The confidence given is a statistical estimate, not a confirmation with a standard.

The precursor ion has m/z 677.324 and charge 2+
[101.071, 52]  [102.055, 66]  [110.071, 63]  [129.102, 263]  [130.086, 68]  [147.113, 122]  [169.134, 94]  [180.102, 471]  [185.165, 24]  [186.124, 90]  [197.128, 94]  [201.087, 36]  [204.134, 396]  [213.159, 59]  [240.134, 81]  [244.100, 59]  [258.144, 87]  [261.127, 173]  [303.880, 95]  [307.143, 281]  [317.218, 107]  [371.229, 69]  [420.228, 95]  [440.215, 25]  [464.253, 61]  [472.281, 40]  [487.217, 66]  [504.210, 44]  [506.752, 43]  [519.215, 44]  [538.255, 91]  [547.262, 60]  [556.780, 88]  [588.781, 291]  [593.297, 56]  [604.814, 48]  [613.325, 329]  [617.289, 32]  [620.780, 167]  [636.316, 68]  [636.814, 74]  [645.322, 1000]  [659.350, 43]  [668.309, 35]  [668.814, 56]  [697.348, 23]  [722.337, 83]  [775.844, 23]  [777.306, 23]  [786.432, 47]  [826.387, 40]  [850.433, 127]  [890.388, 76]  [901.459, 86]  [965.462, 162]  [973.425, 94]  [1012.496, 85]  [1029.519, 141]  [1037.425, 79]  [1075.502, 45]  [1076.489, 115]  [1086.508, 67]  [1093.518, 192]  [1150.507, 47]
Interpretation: LM(ox)QDKEEM(ox)IGK
Confidence in the match: 99%
Calculated monoisotopic mass: 1352.6316 Da | Backbone bonds with an ion: 10 of 10 | From protein: PRKC apoptosis WT1 regulator protein (PAWR, Q96IZ0) | Order not fixed by the main ion series: none
Peaks accounted for:
p-CH4SO++: 645.322
y2: 204.134
y10-CH4SO++: 588.781
y1-H2O: 129.102
y9: 1093.518
b2: 261.127
y10++: 620.780
y8: 965.462
y9-CH4SO: 1029.519
y7: 850.433
y1: 147.113
y9-NH3: 1076.489
y3: 317.218
b8-CH4SO: 973.425
b2-CH4SO: 197.128
y9-H2O++: 538.255
y2-H2O: 186.124
y8-CH4SO: 901.459
y6: 722.337
b8: 1037.425
b7: 890.388
y1-NH3: 130.086
b9-CH4SO: 1086.508
imm. E: 102.055
y4: 464.253
y9++: 547.262
y5: 593.297
p-NH3++: 668.814
imm. Q: 101.071
b9: 1150.507
y7-CH4SO: 786.432
y9-H2O: 1075.502
b4: 504.210
b8++: 519.215
b7-CH4SO: 826.387
b4-CH4SO: 440.215
b6-CH4SO: 697.348

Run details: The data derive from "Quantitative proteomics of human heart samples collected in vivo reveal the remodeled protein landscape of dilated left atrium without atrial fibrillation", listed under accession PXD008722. The biological source of the sample is Homo sapiens. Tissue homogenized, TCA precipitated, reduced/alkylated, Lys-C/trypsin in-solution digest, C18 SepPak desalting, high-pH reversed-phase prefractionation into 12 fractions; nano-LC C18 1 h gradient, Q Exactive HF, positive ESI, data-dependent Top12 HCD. The peptides result from digestion with trypsin. Method used for fragmentation: HCD.